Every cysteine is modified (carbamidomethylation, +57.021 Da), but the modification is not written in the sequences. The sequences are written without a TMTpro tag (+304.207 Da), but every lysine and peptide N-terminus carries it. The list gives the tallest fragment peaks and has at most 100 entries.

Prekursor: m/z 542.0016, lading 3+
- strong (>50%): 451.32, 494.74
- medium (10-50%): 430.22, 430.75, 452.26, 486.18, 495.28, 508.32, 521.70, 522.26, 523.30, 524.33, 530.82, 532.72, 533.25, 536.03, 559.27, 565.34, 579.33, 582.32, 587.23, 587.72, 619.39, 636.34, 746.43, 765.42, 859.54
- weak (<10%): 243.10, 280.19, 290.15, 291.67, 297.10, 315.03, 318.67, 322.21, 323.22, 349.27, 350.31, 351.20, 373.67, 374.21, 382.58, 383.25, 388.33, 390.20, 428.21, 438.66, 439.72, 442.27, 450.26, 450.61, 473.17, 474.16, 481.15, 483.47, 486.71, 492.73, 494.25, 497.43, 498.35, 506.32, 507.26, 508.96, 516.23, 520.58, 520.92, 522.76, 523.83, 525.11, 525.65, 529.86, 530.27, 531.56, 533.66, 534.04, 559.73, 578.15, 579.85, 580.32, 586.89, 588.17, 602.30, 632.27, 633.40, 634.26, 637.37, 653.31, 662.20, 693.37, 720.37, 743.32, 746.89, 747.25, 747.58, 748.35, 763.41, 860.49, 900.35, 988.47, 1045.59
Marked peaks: 451.32: y_1 | 579.33: y_2 | 636.34: y_3 | 765.42: y_4 | 439.72: y_5^2 | 633.40: b_3 | 746.43: b_4 | 373.67: b_4^2 | 859.54: b_5 | 430.22: b_5^2 | 494.74: b_6^2 | 1045.59: b_7 | 523.30: b_7^2 | 587.23: b_8^2 | 619.39: y_3-NH3 | 536.03: precursor-H2O^3 | 452.26: y_1 13C | 634.26: b_3 13C | 637.37: y_3 13C
First choice: TVQILEGQK - very high
PTMs: only the fixed ones; Cleavages seen: 6 of 8; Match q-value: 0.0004; Organism: Homo sapiens; Precursor neutral mass: 1622.983 Da

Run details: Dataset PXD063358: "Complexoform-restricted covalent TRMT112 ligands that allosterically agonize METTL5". Derived from Homo sapiens. Sample details: strain: Ramos; material: cells; extract: streptavidin enrichment of probe-labelled proteins (protein-directed ABPP); method: TMT multiplex, MS3, Orbitrap; multiplexed conditions: DMSO or competitors FWG-1A, FWG-1B, FWG-2A, FWG-2B (50 µM, 3 h) followed by alkyne probes FWG-3A, FWG-3B, FWG-4A, FWG-4B (10 µM, 1 h); fraction: 07. Proteolytic enzyme: trypsin. Fragmented using CID. Low-resolution MS/MS; allow 0.5 m/z on fragment masses.